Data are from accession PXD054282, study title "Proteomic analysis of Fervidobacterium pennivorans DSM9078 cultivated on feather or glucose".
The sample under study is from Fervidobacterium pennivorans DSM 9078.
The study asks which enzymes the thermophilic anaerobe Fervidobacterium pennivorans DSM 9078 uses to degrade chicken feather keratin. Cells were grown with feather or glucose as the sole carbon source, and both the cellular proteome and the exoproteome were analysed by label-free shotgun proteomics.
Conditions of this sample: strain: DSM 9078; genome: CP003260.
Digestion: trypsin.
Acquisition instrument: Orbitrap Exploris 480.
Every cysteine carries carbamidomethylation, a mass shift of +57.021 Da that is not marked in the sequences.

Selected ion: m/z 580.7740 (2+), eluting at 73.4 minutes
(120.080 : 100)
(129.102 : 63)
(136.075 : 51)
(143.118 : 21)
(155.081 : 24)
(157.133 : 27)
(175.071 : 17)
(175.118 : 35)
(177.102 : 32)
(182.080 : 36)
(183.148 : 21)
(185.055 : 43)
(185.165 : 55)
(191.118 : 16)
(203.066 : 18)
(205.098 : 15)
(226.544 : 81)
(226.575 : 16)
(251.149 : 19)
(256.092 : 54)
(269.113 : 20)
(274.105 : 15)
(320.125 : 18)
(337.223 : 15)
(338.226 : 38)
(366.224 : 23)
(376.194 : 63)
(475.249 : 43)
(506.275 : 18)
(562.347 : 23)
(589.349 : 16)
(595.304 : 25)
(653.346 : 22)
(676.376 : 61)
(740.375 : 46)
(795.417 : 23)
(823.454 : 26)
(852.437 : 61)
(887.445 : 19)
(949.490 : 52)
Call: DSAFSFAM[Oxidation]IR (prob. 99%)
Mods: oxidation on M8
Formula: C51H77N13O16S
Precursor error: +0.2 ppm
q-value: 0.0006
Source protein: 3-oxoacid CoA-transferase, B subunit (Ferpe_0537, H9UAY2)
Location: 85-94
Taxon: Fervidobacterium pennivorans
Measured neutral mass: 1159.533 Da
Peptide ends: one end was not made by the enzyme
Stretches of unproven order: D1-S2, A7-I9
Matched peaks: 120.080 Imm-F, 175.071 a(2), 175.118 y(1), 185.055 b(2)-H2O, 203.066 b(2), 256.092 b(3)-H2O, 274.105 b(3), 506.275 y(4), 589.349 y(5)-CH4SO, 653.346 y(5), 676.376 y(6)-CH4SO, 740.375 y(6), 887.445 y(7)